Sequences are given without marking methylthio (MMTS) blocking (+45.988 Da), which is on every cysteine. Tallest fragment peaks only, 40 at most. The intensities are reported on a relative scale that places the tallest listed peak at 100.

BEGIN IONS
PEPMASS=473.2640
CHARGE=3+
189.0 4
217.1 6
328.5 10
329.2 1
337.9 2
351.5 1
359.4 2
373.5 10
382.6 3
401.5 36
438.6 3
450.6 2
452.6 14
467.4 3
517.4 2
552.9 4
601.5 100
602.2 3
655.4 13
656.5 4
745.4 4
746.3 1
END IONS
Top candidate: DTPAVHAAPAVVAAK
Match probability: 0.90
Mods: none; Molecular formula: C63H104N18O19; Bonds covered: 4 of 14; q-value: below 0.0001; Organism: Bemisia tabaci; Neutral mass: 1416.770 Da; Order taken from the database: D1-T2, V5-A8, P9-K15
Peak assignments:
601.5 y13^2+
401.5 y13^3+
655.4 y7
373.5 b8-18^2+
328.5 y7^2+
217.1 b2
189.0 a2
656.5 y7 iso1
552.9 y12^2+
745.4 b8-18
382.6 b8^2+
467.4 parent-18^3+
517.4 y11^2+
337.9 b7-18^2+
746.3 b8-18 iso1

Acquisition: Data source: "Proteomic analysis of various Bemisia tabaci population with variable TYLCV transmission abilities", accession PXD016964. Sample source (organism): Bemisia tabaci. Recorded for this sample: material: whole adult insects; medium: cotton seedlings. The proteins underwent trypsin digestion. The mass spectrometer was LTQ Orbitrap Velos. Low-resolution MS/MS; allow 0.5 m/z on fragment masses.